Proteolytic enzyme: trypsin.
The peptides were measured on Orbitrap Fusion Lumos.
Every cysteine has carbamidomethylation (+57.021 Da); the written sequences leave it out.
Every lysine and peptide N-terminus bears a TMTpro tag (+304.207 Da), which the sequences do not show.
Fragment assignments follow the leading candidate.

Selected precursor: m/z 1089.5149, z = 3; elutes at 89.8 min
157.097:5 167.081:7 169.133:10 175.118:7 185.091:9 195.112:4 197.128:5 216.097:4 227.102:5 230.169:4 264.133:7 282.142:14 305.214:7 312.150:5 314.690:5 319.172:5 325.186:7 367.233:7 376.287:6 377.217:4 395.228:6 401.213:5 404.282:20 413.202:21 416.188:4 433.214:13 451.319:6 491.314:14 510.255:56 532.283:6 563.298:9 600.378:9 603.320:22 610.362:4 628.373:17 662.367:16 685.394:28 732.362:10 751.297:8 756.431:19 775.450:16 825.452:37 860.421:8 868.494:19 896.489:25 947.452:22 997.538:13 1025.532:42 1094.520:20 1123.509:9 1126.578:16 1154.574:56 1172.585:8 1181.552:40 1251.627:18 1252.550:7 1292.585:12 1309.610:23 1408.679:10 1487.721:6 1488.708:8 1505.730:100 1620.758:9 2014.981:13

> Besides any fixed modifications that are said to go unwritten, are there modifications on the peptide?
Yes, it carries phosphorylation on S6.

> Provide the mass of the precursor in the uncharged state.
Using (m/z − 1.00728) × 3, the mass is 3265.523 Da.

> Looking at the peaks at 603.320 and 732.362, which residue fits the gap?
The spacing comes out at 129.042. That corresponds to glutamate (E), residue mass 129.043.

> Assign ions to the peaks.
1505.730	y14+
510.255	int PPSLD
1154.574	b9-H3PO4+
1025.532	b8-H3PO4+
1181.552	y11+
825.452	b6-H3PO4+
685.394	b4+
896.489	b7-H3PO4+
1309.610	y12+
947.452	y9+
603.320	y6+
413.202	int PSLD
1094.520	y10+
404.282	b1+
756.431	b5+
1251.627	b10-H3PO4+
628.373	b3+
491.314	b2+
282.142	int PPS
2014.981	y19+
433.214	y4+
1292.585	y12-NH3+
1408.679	y13+
732.362	y7+
169.133	int PV-CO
1620.758	y15+
185.091	int PS
1123.509	b8+
600.378	a3+
1488.708	y14-NH3+
860.421	y8+
325.186	int PVQ
175.118	y1+
264.133	int PPS-H2O
1252.550	b9+
167.081	int PS-H2O
305.214	intact tag
376.287	a1+
532.283	y5+
395.228	int PPSL
1487.721	y14-H2O+
319.172	y3+
197.128	int PV
227.102	int EP
314.690	b3++
157.097	int PS-CO
195.112	int PP
610.362	b3-H2O+
216.097	int QS
416.188	y4-NH3+

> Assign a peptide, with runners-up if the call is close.
VSHGAS(ph)AEEPPSLDPVQSFSQEAVNSGR
How sure: 99%

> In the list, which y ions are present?
y1, y3, y4, y5, y6, y7, y8, y9, y10, y11, y12, y13, y14, y15 and y19.

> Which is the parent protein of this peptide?
Chondroitin sulfate proteoglycan 4 (Cspg4, Q8VHY0), residues 1295 to 1322.

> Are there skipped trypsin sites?
No, none.

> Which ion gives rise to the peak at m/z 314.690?
Assignment for m/z 314.690: b3++, i.e. the first 3 residues (VSH), charge 2+.